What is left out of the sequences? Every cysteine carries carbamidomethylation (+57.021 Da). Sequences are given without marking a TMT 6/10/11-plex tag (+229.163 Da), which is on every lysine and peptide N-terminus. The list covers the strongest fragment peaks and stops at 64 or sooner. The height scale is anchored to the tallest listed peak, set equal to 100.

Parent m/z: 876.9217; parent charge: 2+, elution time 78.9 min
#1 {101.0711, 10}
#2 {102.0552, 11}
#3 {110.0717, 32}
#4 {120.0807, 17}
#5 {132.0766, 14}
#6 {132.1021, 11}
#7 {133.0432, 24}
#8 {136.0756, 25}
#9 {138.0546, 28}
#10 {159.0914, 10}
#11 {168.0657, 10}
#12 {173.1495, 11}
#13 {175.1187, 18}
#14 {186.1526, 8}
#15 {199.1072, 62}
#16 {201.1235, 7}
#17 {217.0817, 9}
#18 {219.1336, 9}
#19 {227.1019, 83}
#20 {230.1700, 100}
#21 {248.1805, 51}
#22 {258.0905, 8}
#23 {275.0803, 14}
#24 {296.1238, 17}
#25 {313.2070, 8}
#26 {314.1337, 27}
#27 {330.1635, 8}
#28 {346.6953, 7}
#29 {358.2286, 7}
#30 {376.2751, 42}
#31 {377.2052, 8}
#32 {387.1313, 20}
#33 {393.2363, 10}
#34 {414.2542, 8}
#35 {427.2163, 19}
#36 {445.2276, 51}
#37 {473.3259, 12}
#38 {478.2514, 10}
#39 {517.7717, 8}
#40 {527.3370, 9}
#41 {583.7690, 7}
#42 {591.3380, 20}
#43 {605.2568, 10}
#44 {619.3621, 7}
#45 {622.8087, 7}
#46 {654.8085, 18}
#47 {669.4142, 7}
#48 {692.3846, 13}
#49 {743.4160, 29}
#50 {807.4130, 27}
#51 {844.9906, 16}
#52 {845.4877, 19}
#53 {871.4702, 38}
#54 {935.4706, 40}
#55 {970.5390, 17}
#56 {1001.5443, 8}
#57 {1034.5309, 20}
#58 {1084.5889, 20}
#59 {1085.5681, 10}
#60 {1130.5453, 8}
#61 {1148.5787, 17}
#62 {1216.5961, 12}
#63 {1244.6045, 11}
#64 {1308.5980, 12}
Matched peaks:
132.10  y1 +L
219.13  y2 +S
445.23  y4 +PE
605.26  y5 +C
377.21  b1 +M[+15.9949]
478.25  b2 +T
591.34  b3 +I
692.38  b4 +T
807.41  b5 +D
935.47  b6 +Q
1034.53  b7 +V
1148.58  b8 +N
1308.60  b9 +C
201.12  y2-H2O
330.16  y3-H2O
427.22  y4-H2O
414.25  b2-CH4SO
527.34  b3-CH4SO
743.42  b5-CH4SO
871.47  b6-CH4SO
970.54  b7-CH4SO
1084.59  b8-CH4SO
1244.60  b9-CH4SO
296.12  int PES-H2O
314.13  int PES
387.13  int CPE
101.07  Imm-Q
102.06  Imm-E
133.04  Imm-C(cam)
230.17  tag ion
Best match: M[+15.9949]TITDQVNCPESL
Match confidence: 0.99
Runners-up: n/a
Modifications: oxidation on M1 | Formula: C69[13C]4H122N17[15N]O27S2 | Precursor mass error: +0.9 ppm | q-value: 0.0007 | Observed mass: 1751.829 Da

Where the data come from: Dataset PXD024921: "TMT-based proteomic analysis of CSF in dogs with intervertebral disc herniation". The specimen is from Canis lupus familiaris. Enzyme: trypsin. For these measurements the instrument was Q Exactive Plus.